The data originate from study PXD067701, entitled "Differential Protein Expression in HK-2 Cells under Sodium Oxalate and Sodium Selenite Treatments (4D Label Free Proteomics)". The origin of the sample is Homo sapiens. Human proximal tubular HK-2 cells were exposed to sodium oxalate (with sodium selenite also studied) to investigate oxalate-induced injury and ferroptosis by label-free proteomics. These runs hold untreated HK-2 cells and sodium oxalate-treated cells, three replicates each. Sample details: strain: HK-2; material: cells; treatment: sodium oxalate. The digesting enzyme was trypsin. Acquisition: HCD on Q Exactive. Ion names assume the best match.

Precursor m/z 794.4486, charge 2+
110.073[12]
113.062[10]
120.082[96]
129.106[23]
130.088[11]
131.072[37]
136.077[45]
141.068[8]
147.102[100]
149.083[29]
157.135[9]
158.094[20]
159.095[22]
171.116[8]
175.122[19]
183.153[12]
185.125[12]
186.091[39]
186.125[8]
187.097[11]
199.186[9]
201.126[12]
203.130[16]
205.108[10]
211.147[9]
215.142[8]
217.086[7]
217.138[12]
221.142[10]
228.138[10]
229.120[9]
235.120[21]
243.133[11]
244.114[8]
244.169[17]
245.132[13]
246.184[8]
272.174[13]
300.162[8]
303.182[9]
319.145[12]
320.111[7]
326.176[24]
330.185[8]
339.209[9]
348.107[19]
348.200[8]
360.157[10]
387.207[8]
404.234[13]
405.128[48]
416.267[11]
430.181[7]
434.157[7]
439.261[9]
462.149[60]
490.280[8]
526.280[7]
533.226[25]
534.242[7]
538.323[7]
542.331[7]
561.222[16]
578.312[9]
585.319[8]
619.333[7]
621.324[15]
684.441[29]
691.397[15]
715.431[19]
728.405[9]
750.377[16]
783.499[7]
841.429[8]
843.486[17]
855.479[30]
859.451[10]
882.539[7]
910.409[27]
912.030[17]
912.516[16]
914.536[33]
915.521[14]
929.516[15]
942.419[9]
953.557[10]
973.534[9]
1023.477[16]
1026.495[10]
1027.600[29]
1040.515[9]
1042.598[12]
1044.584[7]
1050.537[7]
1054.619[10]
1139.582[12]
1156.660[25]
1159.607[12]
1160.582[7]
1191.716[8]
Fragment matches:
175.122 → y1 +R
303.182 → y2 +Q
416.267 → y3 +I
715.431 → y5 +WL
843.486 → y6 +Q
914.536 → y7 +A
1027.600 → y8 +L
1156.660 → y9 +E
319.145 → b4
158.094 → y1-NH3
728.405 → y12-H2O(2+)
244.114 → b3-H2O
120.082 → imm F
159.095 → imm W
Shortlist:
  GGFGLELAQWLIQR - 99%
Calculated monoisotopic mass: 1586.8569 Da | Cleavages seen: 9 of 13 | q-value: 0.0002 | Measured neutral mass: 1586.883 Da | Order taken from the database: G1-G4, W10-L11